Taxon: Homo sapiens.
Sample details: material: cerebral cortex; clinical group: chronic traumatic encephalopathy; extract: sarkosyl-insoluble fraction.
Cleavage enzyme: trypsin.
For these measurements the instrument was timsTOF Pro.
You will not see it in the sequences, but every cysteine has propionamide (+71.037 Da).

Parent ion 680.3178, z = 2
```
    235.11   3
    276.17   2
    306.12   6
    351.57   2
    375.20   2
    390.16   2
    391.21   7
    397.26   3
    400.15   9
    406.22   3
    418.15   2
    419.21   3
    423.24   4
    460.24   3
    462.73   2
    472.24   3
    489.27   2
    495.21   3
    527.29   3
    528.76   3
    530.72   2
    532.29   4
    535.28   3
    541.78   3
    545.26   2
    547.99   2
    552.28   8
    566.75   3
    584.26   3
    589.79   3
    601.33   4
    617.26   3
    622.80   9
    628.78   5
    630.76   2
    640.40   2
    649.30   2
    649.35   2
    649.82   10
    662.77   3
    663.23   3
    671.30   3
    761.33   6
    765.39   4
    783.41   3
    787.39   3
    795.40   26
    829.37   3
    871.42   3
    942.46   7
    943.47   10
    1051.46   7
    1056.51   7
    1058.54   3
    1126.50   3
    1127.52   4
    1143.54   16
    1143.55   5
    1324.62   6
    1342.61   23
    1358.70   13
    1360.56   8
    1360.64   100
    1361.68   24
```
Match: DTSNFDKEFTR (confidence 99%)
Elemental formula: C58H86N16O22; Calculated monoisotopic mass: 1358.6103 Da; Mass error: +7.9 ppm; Explained intensity: 26%; Bond coverage: 8 of 10; Residues the ladder does not order: D6-K7, T10-R11
Ion assignments:
y2: 276.17
y3: 423.24
y4: 552.28
y6: 795.40
y7: 942.46
y8: 1056.51
y8 2+: 528.76
y9: 1143.54
y10 2+: 622.80
b4: 418.15
y7-H2O 2+: 462.73
y9-NH3: 1126.50
b4-H2O: 400.15
b6-NH3: 663.23
b10-H2O 2+: 584.26
a4: 390.16
prec-H2O 2+: 671.30